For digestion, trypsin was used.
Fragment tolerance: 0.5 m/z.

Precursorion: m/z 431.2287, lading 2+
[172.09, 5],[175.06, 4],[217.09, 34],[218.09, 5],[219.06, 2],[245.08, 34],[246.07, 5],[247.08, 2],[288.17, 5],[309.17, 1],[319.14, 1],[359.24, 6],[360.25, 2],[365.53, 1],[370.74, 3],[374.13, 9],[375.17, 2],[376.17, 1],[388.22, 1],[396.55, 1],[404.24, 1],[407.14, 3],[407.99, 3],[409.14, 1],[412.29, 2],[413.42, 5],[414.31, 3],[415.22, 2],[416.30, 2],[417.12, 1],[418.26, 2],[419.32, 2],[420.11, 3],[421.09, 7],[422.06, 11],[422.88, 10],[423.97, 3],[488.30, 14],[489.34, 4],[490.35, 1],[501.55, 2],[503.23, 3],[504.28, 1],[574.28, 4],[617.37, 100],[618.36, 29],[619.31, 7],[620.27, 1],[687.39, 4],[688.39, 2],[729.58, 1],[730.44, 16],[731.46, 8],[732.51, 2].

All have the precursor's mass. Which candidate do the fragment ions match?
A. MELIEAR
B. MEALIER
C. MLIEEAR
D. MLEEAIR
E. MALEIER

D; MLEEAIR.

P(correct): 99%
Interpreted peaks: 175.06 is y1 | 288.17 is y2 | 359.24 is y3 | 488.30 is y4 | 617.37 is y5 | 730.44 is y6 | 245.08 is b2 | 374.13 is b3 | 503.23 is b4 | 574.28 is b5 | 687.39 is b6 | 217.09 is a2 | 422.06 is prec-H2O²⁺ | 360.25 is y3+i | 375.17 is b3+i | 489.34 is y4+i | 618.36 is y5+i | 688.39 is b6+i | 731.46 is y6+i